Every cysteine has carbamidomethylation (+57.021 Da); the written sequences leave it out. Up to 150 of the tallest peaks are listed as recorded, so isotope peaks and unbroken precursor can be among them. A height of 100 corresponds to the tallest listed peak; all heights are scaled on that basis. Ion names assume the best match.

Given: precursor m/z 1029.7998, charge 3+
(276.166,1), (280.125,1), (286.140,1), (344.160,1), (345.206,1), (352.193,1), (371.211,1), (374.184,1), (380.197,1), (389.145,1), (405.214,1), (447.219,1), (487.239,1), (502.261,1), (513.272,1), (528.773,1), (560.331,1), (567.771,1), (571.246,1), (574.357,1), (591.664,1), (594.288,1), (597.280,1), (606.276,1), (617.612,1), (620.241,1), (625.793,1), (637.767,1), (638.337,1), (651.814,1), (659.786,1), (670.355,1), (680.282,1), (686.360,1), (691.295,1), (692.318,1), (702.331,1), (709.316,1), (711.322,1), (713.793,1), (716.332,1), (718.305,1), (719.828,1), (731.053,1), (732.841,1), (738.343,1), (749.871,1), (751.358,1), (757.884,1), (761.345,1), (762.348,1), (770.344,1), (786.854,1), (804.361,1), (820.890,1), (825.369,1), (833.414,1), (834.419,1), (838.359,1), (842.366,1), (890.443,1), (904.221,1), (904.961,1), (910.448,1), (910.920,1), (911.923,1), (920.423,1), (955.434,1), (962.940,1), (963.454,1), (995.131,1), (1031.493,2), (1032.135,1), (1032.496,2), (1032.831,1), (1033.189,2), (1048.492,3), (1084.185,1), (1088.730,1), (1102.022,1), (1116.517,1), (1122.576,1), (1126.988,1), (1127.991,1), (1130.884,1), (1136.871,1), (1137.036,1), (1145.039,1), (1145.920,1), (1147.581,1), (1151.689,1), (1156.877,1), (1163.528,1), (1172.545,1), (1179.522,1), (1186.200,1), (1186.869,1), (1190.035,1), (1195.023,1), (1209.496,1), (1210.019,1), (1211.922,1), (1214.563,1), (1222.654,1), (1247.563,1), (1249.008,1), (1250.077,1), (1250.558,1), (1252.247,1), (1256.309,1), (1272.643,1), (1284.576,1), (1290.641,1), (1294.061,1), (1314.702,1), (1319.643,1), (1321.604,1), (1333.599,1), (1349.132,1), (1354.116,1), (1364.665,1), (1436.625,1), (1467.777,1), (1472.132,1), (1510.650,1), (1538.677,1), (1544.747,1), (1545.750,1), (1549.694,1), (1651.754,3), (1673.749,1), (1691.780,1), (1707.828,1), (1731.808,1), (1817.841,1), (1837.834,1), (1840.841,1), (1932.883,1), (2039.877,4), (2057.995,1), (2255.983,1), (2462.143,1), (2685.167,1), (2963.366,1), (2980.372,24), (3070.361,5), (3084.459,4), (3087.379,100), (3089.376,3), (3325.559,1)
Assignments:
- 447.219: y4
- 594.288: y5
- 709.316: y6
- 838.359: y7
- 1048.492: y9
- 1163.528: y10
- 1250.558: y11
- 1436.625: y12
- 1549.694: y13
- 276.166: b2
- 405.214: b3
- 686.360: b6
- 1538.677: b13
- 1651.754: b14
- 1837.834: b15
- 962.940: b16^2
- 2039.877: b17
- 1190.035: b20^2
- 1247.563: b21^2
- 691.295: y6-H2O
- 1333.599: y23-NH3^2
- 910.920: b15-NH3^2
- 1116.517: b19-H2O^2
- 3087.379: parent
What it could be:
  FKEP[Oxidation]PAYGPM[Oxidation]CDILWSDPLEDFGNEK, long shot
  FKEPP[Oxidation]AYGPM[Oxidation]CDILWSDPLEDFGNEK, long shot
  FKEPPAYGP[Oxidation]M[Oxidation]CDILWSDPLEDFGNEK, long shot
These differ only in where the modification sits.
Measured neutral mass: 3086.378 Da

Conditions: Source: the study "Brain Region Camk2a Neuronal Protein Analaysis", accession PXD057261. Sample organism: Mus musculus. The sample: extract: BONCAT-labelled protein enrichment (DBCO beads). The proteins underwent trypsin digestion. MS instrument: timsTOF Pro.